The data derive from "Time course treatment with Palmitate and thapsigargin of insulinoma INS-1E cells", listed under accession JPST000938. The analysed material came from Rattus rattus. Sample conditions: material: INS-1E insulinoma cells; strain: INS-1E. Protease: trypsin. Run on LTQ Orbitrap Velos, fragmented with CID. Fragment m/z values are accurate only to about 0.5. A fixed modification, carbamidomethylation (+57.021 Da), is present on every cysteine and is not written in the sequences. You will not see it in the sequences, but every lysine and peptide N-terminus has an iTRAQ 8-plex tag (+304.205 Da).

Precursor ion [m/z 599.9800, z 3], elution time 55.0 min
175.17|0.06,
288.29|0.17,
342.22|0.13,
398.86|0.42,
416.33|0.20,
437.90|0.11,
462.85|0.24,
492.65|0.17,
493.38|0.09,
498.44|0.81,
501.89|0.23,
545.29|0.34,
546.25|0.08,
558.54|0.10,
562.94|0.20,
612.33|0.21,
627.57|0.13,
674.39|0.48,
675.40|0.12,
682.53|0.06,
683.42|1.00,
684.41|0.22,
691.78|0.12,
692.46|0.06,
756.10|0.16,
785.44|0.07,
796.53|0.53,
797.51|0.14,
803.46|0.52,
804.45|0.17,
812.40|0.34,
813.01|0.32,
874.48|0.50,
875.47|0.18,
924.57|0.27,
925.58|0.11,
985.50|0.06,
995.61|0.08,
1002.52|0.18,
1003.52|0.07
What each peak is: y1 +R = 175.17, y2 +L = 288.29, y3 +Q = 416.33, y4 +E = 545.29, y5 +E = 674.39, y6 +E = 803.46, y7 +A = 874.48, y7²⁺ = 437.90, y8 +Q = 1002.52, y8²⁺ = 501.89, y9²⁺ +I = 558.54, b3 +SGY = 612.33, b4 +A = 683.42, b4²⁺ = 342.22, b5 +I = 796.53, b5²⁺ = 398.86, b6 +Q = 924.57, b6²⁺ = 462.85, b7 +A = 995.61, b7²⁺ = 498.44, b8²⁺ +E = 562.94, b9²⁺ +E = 627.57, b10²⁺ +E = 691.78, b11²⁺ +Q = 756.10, b12²⁺ +L = 812.40, y6-H2O = 785.44, y8-NH3 = 985.50, y4 13C = 546.25, b4 13C = 684.41, b5 13C = 797.51, y6 13C = 804.45, y7 13C = 875.47, b6 13C = 925.58, y8 13C = 1003.52
Suggested sequence: SGYAIQAEEEQLR
Confidence: near certain
Mods: only the fixed ones | Calculated monoisotopic mass: 1796.9211 Da | Mass error: -1.7 ppm | Intensity explained: 91% | Cleavages seen: 10 of 12